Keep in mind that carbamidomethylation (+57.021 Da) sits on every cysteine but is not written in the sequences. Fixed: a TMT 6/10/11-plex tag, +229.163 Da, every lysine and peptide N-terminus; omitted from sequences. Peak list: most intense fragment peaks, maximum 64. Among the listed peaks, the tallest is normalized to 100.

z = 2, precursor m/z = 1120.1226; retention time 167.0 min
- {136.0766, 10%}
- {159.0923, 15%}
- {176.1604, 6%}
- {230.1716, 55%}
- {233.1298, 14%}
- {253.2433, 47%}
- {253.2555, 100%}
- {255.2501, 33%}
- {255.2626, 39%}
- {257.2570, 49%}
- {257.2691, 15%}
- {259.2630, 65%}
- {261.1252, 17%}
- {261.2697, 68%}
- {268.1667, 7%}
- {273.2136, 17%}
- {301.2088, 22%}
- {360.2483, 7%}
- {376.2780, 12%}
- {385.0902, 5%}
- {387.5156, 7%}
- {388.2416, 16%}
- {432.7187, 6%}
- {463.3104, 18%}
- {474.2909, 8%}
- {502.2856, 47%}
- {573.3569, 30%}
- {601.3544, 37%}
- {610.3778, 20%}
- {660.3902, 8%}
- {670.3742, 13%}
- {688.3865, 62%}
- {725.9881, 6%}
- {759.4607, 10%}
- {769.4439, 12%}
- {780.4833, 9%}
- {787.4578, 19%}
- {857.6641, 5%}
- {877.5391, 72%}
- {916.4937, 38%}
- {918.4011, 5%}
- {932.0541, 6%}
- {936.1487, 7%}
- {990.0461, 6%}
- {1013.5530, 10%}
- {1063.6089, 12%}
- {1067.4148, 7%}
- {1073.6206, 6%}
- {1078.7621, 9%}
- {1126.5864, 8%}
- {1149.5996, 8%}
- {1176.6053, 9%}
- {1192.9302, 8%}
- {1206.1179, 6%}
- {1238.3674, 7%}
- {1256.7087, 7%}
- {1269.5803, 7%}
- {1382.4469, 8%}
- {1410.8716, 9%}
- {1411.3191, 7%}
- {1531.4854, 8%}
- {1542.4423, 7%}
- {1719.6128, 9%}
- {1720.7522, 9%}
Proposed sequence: ASNVSVEPYWPGLFSK (prob. 99%)
Mods: only the fixed ones | Chemical formula: C100[13C]8H161N21[15N]2O28 | Calculated mass: 2238.2090 Da | Intensity explained: 47% | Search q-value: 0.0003 | Source protein: Large ribosomal subunit protein P1 (MGAL_10B003333, A0A8B6BTE6) | Organism: Mytilus galloprovincialis | Measured neutral mass: 2238.231 Da
Matched peaks: 376.28 y1 | 463.31 y2 | 610.38 y3 | 780.48 y5 | 877.54 y6 | 301.21 b1 | 388.24 b2 | 502.29 b3 | 601.35 b4 | 688.39 b5 | 787.46 b6 | 916.49 b7 | 1013.55 b8 | 1176.61 b9 | 670.37 b5-H2O | 769.44 b6-H2O | 273.21 a1 | 360.25 a2 | 474.29 a3 | 573.36 a4 | 660.39 a5 | 759.46 a6 | 268.17 internal PGL | 136.08 imm. Y | 159.09 imm. W | 230.17 intact tag

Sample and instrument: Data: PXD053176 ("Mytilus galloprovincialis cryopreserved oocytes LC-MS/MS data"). Species sampled: Mytilus galloprovincialis. Experimental condition: material: oocytes; multiplexed conditions: seawater control, DMSO 1.5 M, ethylene glycol 1.5 M, each cryoprotectant with flash freezing or monitored slow freezing; fraction: 8. Digest: trypsin. The instrument was LTQ Orbitrap Elite.